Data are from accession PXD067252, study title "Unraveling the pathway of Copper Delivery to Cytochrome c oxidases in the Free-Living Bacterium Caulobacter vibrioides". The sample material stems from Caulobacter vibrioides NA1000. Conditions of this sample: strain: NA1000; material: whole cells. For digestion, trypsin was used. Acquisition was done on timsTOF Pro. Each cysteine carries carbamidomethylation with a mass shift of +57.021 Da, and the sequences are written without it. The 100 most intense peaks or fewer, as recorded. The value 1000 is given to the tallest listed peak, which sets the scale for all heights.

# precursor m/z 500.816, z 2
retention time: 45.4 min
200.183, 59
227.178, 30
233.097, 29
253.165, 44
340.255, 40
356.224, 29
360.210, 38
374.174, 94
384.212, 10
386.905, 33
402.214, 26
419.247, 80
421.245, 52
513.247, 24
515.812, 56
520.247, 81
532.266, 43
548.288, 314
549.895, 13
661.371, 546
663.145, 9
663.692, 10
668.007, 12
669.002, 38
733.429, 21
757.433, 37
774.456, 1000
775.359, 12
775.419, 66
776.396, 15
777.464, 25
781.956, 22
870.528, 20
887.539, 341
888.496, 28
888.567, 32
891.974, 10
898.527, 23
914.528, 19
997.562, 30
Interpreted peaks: [(419.247, "y3"), (548.288, "y4"), (661.371, "y5"), (774.456, "y6"), (887.539, "y7"), (227.178, "b2"), (340.255, "b3"), (402.214, "y3-17"), (757.433, "y6-17"), (374.174, "int IEM")]
Potential peptides: {"ILLIEMLR": "almost certain"}
Modified residues: none | Elemental formula: C46H85N11O11S | Calculated mass: 999.6151 Da | Matched intensity: 74% | Taxon: Caulobacter vibrioides | Observed mass: 999.617 Da | Order not shown by the fragments: M6-R8